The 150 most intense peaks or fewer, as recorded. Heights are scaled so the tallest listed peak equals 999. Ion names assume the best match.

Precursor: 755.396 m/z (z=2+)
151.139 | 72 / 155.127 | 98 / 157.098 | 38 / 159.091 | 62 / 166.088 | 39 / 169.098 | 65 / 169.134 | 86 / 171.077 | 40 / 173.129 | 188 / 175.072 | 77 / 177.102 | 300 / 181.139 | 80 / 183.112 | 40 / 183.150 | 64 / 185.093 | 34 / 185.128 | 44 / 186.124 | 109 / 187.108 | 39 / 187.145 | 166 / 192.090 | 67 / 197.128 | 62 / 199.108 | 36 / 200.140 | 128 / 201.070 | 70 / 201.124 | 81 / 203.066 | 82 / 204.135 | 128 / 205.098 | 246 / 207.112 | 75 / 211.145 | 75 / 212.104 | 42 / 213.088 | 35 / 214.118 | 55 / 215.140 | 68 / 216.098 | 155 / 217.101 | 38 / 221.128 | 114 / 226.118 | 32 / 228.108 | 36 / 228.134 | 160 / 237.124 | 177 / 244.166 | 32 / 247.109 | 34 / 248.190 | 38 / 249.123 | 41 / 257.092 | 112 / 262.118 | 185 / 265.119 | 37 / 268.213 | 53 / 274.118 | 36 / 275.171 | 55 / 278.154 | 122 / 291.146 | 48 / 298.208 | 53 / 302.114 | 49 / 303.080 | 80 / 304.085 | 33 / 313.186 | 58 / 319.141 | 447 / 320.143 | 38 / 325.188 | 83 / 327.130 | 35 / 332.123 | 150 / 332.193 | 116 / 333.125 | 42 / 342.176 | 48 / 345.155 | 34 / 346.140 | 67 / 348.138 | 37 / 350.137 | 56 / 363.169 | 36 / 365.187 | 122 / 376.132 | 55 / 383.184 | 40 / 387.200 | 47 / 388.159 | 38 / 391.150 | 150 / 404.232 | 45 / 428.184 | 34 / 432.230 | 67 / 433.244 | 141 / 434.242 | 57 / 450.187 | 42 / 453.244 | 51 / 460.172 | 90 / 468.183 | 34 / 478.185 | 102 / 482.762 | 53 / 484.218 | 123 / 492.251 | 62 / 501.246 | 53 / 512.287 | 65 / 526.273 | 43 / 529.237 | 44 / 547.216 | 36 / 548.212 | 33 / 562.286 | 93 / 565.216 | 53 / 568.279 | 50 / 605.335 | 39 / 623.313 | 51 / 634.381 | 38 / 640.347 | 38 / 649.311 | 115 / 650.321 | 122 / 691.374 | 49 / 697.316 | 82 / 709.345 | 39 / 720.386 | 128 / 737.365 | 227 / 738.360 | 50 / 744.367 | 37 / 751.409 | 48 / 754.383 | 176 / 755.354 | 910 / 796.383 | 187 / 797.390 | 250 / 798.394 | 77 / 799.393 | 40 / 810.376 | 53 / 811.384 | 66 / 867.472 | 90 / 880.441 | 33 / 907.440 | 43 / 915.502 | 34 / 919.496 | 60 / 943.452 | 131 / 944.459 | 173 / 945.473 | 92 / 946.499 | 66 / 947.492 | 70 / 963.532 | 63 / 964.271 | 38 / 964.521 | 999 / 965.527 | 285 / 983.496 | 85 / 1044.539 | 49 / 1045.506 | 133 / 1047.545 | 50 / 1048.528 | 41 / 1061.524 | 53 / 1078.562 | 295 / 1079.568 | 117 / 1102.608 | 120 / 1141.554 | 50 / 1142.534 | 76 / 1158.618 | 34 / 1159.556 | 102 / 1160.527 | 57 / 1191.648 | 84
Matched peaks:
  155.127 y(1) +K(+8.01)
  268.213 y(2) +L
  512.287 y(4) +DE
  640.347 y(5) +Q
  867.472 y(7) +LN
  434.242 y(7)(2+)
  964.521 y(8) +P
  482.762 y(8)(2+)
  1078.562 y(9) +N
  1191.648 y(10) +L
  205.098 b(2) +GF
  319.141 b(3) +N
  432.230 b(4) +L
  623.313 y(5)-NH3
  737.365 y(6)-NH3
  946.499 y(8)-H2O
  947.492 y(8)-NH3
  1061.524 y(9)-NH3
  302.114 b(3)-NH3
  529.237 b(5)-NH3
  177.102 a(2)
  291.146 a(3)
  404.232 a(4)
  325.188 int(LNP)
  342.176 int(NLN)
  453.244 int(PLNQ)
  568.279 int(PLNQD)
  697.316 int(PLNQDE)
  320.143 b(3) iso1
  965.527 y(8) iso1
  1079.568 y(9) iso1
Putative peptide: GFNLNPLNQDELK(+8.01) [high]
Elemental formula: C60[13C]6H104N16[15N]2O22
Theoretical neutral mass: 1508.7715 Da
Explained intensity: 31%
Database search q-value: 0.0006
Precursor neutral mass: 1508.777 Da
Residues the ladder does not order: G1-F2, L7-N8, D10-E11

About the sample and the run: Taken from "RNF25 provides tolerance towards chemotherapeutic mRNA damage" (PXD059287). This sample is of Homo sapiens origin. Sample conditions: strain: HAP1; material: cells; dose: 5 µM; time: 4 hours; extract: diGly (ubiquitin remnant) peptide enrichment. The protein sample was treated with trypsin for digestion. Note that the data were acquired on Q Exactive Plus with HCD fragmentation.